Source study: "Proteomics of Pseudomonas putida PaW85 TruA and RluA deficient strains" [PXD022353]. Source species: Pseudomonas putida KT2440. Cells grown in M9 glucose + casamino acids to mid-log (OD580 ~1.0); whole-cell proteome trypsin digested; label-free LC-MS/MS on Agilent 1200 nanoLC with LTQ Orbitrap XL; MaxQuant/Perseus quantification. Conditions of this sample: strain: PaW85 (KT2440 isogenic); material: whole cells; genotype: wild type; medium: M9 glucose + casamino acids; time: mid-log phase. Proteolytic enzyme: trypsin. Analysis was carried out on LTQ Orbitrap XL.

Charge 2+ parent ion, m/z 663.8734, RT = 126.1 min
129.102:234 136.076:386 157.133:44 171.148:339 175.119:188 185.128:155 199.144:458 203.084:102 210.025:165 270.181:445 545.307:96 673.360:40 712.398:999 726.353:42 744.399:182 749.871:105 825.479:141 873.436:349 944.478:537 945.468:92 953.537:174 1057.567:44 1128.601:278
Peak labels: y1 +R 175.119, y5 545.307, y6 +Q 673.360, y7 +A 744.399, y8 +E 873.436, y9 +A 944.478, y10 +L 1057.567, y11 +A 1128.601, b2 +VV 199.144, b3 +A 270.181, a2 171.148, AL-CO internal 157.133, AL internal 185.128
Peptide call: VVALAEAQGLAER
ID confidence: 99%
Not ruled out: none found
Molecular formula: C57H99N17O19
Monoisotopic mass: 1325.7303 Da
Error: +1.5 ppm
Cleavages seen: 8 of 12
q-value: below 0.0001
Protein's organism: Pseudomonas putida
Neutral mass: 1325.732 Da